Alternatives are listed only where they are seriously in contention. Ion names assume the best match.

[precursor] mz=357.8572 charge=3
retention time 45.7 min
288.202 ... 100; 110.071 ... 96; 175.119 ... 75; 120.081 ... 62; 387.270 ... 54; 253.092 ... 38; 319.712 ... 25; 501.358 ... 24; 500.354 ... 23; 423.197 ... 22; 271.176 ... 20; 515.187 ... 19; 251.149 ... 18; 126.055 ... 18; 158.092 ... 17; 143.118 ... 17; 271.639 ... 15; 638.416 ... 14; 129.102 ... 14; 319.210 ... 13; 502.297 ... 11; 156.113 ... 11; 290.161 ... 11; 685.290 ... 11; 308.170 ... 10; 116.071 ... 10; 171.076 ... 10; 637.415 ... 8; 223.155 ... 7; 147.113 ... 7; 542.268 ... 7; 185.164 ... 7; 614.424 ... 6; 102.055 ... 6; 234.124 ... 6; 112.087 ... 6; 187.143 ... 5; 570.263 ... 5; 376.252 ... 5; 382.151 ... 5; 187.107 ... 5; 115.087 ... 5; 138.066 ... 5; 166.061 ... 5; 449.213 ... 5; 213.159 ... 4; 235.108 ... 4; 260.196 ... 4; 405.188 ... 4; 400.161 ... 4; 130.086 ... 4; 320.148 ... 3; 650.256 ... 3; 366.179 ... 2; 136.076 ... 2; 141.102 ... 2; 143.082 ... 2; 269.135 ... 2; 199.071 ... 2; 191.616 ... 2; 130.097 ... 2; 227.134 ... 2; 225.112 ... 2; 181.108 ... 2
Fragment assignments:
175.119,y1+
288.202,y2+
387.270,y3+
502.297,y4+
308.170,b3+
423.197,b4+
570.263,b5+
685.290,b6+
158.092,y1-NH3+
271.176,y2-NH3+
290.161,b3-H2O+
405.188,b4-H2O+
143.118,a2+
542.268,a5+
185.164,int. VL-CO
213.159,int. VL
223.155,int. IH-CO
251.149,int. IH
253.092,int. HD
366.179,int. IHD
400.161,int. HDF
515.187,int. HDFD
110.071,imm H
112.087,imm R-NH3
120.081,imm F
Proposed sequence: GIHDFDVLR
Probability correct: 99%
Chemical formula: C48H74N14O14 | Calculated monoisotopic mass: 1070.5509 Da | Precursor mass error: -1.0 ppm | Matched intensity: 68% | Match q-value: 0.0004 | Neutral mass: 1070.550 Da

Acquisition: Cleavage enzyme: trypsin. Data were collected with HCD fragmentation on Q Exactive HF.